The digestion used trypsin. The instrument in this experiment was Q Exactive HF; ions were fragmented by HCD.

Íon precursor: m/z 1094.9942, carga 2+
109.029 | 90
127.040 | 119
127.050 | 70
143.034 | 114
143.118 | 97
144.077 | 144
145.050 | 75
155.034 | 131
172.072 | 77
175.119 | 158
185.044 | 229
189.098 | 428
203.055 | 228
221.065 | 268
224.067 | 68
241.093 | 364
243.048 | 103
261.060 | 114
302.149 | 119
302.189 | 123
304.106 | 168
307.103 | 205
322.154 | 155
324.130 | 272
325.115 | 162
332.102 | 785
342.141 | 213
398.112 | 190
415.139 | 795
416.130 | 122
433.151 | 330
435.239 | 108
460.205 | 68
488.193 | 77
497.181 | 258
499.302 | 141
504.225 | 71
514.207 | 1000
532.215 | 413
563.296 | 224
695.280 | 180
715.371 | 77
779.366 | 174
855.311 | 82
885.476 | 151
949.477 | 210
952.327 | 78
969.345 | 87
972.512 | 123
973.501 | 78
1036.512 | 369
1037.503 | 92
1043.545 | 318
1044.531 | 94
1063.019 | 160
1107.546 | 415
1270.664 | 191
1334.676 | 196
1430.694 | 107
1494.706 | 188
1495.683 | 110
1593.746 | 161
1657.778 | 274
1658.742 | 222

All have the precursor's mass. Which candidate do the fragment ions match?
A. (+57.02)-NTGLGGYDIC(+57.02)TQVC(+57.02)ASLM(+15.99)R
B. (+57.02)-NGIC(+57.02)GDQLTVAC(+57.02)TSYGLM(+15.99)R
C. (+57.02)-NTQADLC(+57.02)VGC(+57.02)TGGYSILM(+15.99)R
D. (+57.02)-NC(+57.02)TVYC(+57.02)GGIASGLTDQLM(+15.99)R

Candidate D: (+57.02)-NC(+57.02)TVYC(+57.02)GGIASGLTDQLM(+15.99)R.

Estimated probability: 90%
Fragment ions:
y1 175.12
y2 322.15
y3 435.24
y4 563.30
y6 779.37
y8 949.48
y9 1036.51
y10 1107.55
y13 1334.68
y14 1494.71
y15 1657.78
b1 172.07
b2 332.10
b3 433.15
b4 532.22
b5 695.28
b6 855.31
b8 969.35
y4-CH4SO 499.30
y6-CH4SO 715.37
y8-CH4SO 885.48
y9-CH4SO 972.51
y10-CH4SO 1043.55
b3-H2O 415.14
b3-NH3 416.13
b4-H2O 514.21
b8-NH3 952.33
a1 144.08
a2 304.11
a4 504.23